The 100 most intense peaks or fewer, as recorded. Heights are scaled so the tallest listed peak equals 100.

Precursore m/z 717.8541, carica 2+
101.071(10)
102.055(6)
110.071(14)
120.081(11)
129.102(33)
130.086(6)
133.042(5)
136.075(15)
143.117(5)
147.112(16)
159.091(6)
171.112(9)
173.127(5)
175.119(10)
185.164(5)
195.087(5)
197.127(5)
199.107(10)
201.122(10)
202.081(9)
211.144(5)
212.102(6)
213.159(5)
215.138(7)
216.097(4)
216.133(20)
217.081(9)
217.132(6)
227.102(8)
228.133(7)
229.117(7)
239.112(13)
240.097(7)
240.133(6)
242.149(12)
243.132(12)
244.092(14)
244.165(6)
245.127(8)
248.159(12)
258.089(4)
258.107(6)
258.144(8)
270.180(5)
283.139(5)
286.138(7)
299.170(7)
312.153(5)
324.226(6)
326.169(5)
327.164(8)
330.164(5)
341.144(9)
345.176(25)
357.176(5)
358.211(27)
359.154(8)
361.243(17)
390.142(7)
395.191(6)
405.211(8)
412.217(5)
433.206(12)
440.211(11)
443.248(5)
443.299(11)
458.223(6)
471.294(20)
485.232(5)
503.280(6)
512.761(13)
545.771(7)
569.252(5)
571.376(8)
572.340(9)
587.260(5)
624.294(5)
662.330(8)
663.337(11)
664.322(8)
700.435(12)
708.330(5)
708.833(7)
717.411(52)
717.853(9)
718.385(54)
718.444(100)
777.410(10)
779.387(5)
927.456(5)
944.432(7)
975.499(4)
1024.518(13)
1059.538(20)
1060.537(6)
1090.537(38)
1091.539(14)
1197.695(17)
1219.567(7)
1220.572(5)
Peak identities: 147.112 y1 +K, 503.280 y4 +NIE, 779.387 y6 +FE, 1090.537 y9 +PDV, 545.771 y9 2+, 1219.567 y10 +E, 216.133 b2 +SK, 345.176 b3 +E, 129.102 y1-H2O, 130.086 y1-NH3, 258.144 y2-H2O, 199.107 b2-NH3, 327.164 b3-H2O, 717.853 precursor 2+, 102.055 immonium E, 120.081 immonium F, 1091.539 y9 isotope, 1220.572 y10 isotope
Ranked matches:
  SKEPDVFENIEK - high, 90%
Modified residues: none | Bonds covered: 5 of 11 | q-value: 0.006 | Measured neutral mass: 1433.694 Da | Order not shown by the fragments: S1-K2, P4-V6, F7-E8, N9-E11

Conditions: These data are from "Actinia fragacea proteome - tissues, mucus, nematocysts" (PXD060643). Species sampled: Actinia fragacea. The digestion used trypsin. The peptides were measured on Q Exactive HF.